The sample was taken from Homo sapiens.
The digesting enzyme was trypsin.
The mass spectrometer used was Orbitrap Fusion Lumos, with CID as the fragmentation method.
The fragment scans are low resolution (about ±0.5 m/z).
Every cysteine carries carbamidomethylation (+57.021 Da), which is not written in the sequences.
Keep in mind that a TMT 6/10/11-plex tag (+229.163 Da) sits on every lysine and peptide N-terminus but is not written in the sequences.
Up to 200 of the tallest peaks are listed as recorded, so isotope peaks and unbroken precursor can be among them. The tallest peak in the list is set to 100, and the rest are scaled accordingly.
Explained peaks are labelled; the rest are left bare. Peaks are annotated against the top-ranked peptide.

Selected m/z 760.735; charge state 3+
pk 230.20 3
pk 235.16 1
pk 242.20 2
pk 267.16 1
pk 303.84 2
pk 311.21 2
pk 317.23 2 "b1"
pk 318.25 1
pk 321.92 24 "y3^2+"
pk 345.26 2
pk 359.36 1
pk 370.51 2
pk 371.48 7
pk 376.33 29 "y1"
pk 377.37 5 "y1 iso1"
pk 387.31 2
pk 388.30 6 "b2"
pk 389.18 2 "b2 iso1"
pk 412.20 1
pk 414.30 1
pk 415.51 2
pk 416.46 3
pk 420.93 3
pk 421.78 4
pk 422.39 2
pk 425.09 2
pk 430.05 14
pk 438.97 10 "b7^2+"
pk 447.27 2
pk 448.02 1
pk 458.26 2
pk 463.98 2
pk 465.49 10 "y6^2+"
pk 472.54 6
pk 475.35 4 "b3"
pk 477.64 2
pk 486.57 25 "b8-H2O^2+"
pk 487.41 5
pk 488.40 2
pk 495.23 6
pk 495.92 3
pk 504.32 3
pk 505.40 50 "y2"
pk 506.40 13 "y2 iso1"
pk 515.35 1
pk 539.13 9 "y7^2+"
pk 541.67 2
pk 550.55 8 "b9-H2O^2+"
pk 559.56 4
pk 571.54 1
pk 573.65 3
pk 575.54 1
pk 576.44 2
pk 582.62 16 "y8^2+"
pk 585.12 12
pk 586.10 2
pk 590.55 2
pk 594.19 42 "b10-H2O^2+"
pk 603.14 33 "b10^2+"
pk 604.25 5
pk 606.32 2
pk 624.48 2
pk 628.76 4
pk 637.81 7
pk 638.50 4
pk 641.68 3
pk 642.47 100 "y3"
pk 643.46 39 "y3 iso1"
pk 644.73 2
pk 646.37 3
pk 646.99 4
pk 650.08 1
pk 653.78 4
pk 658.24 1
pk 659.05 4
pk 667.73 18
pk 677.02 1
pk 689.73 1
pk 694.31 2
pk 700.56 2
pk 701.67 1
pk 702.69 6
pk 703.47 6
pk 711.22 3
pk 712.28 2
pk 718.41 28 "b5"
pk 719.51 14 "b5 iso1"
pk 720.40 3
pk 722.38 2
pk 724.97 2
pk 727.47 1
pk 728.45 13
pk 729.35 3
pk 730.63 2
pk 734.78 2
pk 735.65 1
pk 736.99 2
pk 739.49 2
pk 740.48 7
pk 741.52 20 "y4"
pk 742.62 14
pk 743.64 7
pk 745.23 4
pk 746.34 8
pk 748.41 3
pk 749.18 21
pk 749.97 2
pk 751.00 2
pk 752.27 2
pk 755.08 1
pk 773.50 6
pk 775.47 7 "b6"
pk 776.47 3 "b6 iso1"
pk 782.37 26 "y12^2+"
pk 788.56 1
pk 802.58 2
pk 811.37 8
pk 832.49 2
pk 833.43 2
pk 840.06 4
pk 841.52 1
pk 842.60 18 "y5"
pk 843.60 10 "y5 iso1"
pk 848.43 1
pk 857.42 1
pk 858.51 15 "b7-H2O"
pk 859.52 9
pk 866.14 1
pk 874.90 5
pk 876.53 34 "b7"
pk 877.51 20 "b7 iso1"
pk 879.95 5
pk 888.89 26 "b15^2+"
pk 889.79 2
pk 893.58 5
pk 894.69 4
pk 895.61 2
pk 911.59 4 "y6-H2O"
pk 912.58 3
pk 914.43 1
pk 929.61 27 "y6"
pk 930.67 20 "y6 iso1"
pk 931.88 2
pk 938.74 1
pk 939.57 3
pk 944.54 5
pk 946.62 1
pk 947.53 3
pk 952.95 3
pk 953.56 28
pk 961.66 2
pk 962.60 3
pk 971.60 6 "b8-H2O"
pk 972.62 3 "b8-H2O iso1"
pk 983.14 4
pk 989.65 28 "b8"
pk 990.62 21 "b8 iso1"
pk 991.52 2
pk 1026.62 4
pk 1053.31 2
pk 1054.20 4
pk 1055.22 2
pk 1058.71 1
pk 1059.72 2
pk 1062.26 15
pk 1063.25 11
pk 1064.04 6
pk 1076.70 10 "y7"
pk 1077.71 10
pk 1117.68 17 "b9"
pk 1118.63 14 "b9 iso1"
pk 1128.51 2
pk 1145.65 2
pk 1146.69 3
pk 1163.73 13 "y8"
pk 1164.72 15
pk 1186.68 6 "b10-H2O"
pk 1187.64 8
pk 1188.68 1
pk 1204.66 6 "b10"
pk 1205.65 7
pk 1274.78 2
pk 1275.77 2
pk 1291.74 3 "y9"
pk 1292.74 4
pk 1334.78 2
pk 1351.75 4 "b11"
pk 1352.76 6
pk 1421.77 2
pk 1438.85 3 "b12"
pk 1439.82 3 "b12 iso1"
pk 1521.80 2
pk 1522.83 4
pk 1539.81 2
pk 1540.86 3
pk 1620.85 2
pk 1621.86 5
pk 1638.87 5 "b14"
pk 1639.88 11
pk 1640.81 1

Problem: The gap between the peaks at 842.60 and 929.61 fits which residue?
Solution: Peak-to-peak difference 87.01; matches serine (S), residue mass 87.03.

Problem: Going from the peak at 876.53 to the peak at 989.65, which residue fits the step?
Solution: The spacing comes out at 113.12. That corresponds to leucine or isoleucine (L/I), residue mass 113.08.

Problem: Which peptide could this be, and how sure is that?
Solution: {"SASQDGTLQSFSTVHEK": 0.99}

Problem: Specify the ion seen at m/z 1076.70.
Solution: m/z 1076.70 corresponds to y7, i.e. the last 7 residues (FSTVHEK), charge 1+.

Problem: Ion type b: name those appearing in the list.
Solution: b1, b2, b3, b5, b6, b7, b8, b9, b10, b11, b12, b14 and b15.

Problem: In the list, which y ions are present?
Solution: y1, y2, y3, y4, y5, y6, y7, y8, y9 and y12.